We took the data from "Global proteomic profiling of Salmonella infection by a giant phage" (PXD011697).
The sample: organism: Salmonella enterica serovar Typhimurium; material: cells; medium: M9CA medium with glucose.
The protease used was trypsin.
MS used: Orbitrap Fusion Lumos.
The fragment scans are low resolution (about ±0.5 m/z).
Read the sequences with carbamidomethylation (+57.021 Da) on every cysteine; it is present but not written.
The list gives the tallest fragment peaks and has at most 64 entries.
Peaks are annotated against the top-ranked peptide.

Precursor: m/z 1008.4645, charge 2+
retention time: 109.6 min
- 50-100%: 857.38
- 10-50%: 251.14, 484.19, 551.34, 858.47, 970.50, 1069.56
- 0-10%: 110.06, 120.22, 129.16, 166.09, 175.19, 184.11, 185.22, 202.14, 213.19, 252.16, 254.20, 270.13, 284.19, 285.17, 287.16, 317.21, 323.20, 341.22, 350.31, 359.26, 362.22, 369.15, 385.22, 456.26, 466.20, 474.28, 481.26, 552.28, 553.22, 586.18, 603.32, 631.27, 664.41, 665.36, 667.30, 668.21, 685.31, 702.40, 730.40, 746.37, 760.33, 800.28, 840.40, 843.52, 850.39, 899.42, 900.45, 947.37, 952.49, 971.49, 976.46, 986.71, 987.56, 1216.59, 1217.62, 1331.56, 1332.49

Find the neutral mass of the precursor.
The m/z less the proton mass (1.00728), all multiplied by 2, is 2014.914 Da.

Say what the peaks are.
175.19 = y1 +R; 359.26 = y3 +AI; 474.28 = y4 +D; 760.33 = y7 +GND; 857.38 = y8 +P; 970.50 = y9 +I; 1069.56 = y10 +V; 1216.59 = y11 +F; 850.39 = y16^2+; 202.14 = b2 +NS; 317.21 = b3 +D; 586.18 = b6 +PDG; 685.31 = b7 +V; 800.28 = b8 +D; 947.37 = b9 +F; 270.13 = y2-18; 341.22 = y3-18; 456.26 = y4-18; 840.40 = y8-17; 952.49 = y9-18; 184.11 = b2-18; 667.30 = b7-18; 120.22 = imm F; 858.47 = y8 isotope; 971.49 = y9 isotope; 1217.62 = y11 isotope

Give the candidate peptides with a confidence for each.
1. NSDPDGVDFVIPGNDDAIR - 99%

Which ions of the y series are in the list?
y1, y3, y4, y7, y8, y9, y10, y11 and y16.

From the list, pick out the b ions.
b2, b3, b6, b7, b8 and b9.

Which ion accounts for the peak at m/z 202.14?
The peak at m/z 202.14 belongs to b2, i.e. the first 2 residues (NS), charge 1+.

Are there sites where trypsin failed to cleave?
Count: 0.